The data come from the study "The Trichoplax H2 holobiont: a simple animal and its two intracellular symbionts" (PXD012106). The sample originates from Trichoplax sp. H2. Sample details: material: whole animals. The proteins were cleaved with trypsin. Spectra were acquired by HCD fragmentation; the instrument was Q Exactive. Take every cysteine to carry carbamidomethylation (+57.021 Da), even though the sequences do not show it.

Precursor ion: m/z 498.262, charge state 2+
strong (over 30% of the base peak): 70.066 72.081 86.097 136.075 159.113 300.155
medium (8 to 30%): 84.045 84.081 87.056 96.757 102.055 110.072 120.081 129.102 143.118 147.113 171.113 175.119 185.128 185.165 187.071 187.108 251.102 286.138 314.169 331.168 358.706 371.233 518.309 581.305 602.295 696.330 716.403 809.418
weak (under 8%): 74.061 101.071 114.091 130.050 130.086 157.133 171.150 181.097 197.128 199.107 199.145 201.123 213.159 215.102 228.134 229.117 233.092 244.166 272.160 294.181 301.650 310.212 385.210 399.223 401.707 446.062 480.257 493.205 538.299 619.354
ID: SVLDTSFAR [0.99]
PTMs: none; Molecular formula: C43H70N12O15; Explained intensity: 46%; Bond coverage: 5 of 8; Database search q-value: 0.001; Protein: Uncharacterized protein (TRIADDRAFT_60571, B3S8K5); Protein positions: 290-298; Order taken from the database: S1-V2, S6-A8
Fragment assignments: 72.081: V immonium, 74.061: T immonium, 86.097: L/I immonium, 120.081: F immonium, 159.113: a2, 175.119: y1, 185.165: int. VL-28, 187.108: b2, 201.123: int. LD-28, 213.159: int. VL, 229.117: int. LD, 480.257: y4, 581.305: y5, 696.330: y6, 809.418: y7